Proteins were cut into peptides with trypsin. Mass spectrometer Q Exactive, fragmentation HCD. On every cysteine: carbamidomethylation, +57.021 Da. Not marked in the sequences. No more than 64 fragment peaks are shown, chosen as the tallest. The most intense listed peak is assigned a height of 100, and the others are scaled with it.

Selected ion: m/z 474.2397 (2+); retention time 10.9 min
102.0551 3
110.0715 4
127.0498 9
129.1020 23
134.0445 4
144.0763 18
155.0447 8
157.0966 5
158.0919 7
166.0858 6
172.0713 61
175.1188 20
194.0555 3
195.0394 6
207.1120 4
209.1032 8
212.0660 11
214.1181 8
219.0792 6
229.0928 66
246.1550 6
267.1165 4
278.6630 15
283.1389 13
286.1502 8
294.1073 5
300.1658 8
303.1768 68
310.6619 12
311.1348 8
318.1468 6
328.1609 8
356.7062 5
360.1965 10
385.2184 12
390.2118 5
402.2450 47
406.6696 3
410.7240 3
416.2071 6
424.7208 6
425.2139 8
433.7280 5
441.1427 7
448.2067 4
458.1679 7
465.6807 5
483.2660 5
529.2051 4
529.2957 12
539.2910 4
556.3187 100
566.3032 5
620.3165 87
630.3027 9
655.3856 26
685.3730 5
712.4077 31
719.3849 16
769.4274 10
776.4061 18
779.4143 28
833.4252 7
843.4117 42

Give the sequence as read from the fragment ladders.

The precursor at m/z 474.2397 with charge 2+ has a neutral mass of 946.465 Da.

y series, reading in from the C-terminus, initial value water plus a proton (19.018):
y1 175.1188: +156.1010 = R
y2 246.1550: +71.0362 = A
y3 303.1768: +57.0218 = G
y4 402.2450: +99.0682 = V
y6 620.3165: +218.0715 = a gap (could be A + M(+15.99), or M + S, in either order)
y7 719.3849: +99.0684 = V
y8 776.4061: +57.0212 = G
y9 833.4252: +57.0191 = G
From the last y ion up to MH+: 114.05 = N

b series, read from the N-terminus, beginning at a proton (1.007):
b2 172.0713: +171.0640 = a gap (could be G + N, in either order)
b3 229.0928: +57.0215 = G
b4 328.1609: +99.0681 = V

From these steps alone: NGGV{218.0715}VGAR.

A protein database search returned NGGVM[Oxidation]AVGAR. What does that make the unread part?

218.0715: M[Oxidation]A, 218.073 by calculation
The peptide's calculated mass is 946.465 Da.

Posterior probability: 99%
Annotation:
mz,ion
556.3187,y6-CH4SO+
620.3165,y6+
303.1768,y3+
229.0928,b3+
172.0713,b2+
402.2450,y4+
712.4077,y8-CH4SO+
655.3856,y7-CH4SO+
129.1020,int(GV-CO)
175.1188,y1+
776.4061,y8+
144.0763,a2+
719.3849,y7+
278.6630,y6-CH4SO++
310.6619,y6++
385.2184,y4-NH3+
212.0660,b3-NH3+
360.1965,y7++
769.4274,y9-CH4SO+
328.1609,b4+
286.1502,y3-NH3+
214.1181,int(GGV)
311.1348,b4-NH3+
155.0447,b2-NH3+
300.1658,a4+
833.4252,y9+
158.0919,y1-NH3+
458.1679,b5-NH3+
219.0792,int(M[Oxidation]A)
318.1468,int(VM[Oxidation]A)
246.1550,y2+
157.0966,int(GV)
529.2051,b6-NH3+